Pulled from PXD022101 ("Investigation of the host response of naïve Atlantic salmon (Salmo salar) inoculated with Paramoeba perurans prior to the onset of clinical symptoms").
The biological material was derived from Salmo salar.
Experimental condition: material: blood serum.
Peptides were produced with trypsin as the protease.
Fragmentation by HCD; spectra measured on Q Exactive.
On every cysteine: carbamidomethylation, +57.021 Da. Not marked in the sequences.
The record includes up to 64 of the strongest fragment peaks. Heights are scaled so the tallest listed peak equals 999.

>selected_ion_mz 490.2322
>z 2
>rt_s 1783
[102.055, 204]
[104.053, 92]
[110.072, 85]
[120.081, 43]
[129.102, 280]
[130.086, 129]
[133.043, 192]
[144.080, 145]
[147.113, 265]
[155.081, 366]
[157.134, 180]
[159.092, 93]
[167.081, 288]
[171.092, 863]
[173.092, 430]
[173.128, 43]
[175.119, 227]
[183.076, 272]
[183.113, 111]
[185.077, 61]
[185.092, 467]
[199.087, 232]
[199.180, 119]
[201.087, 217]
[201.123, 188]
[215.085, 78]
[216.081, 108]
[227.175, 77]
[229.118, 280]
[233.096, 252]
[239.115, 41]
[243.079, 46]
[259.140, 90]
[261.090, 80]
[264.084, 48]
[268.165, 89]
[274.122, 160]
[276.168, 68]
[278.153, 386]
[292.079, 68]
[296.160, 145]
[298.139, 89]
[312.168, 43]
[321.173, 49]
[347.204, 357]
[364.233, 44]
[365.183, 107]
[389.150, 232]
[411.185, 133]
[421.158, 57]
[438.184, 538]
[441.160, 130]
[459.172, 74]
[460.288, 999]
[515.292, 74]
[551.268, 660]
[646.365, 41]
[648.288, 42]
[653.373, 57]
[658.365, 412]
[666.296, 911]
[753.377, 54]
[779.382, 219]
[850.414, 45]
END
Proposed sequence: EALDLCMK
Reliability: very high, 99%
Modifications: only the fixed ones; Formula: C40H70N10O14S2; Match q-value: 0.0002; Organism: Salmo salar; Observed mass: 978.450 Da; Stretches of unproven order: none
Ion assignments: {"666.296": "y5", "551.268": "y4", "438.184": "y3", "173.092": "a2", "278.153": "y2", "129.102": "y1-H2O", "183.076": "b2-H2O", "147.113": "y1", "389.150": "int(DLC)", "779.382": "y6", "201.087": "b2", "102.055": "a1", "133.043": "immonium C(cam)", "296.160": "b3-H2O", "411.185": "b4-H2O", "130.086": "y1-NH3", "104.053": "immonium M", "421.158": "y3-NH3", "850.414": "y7", "648.288": "y5-H2O"}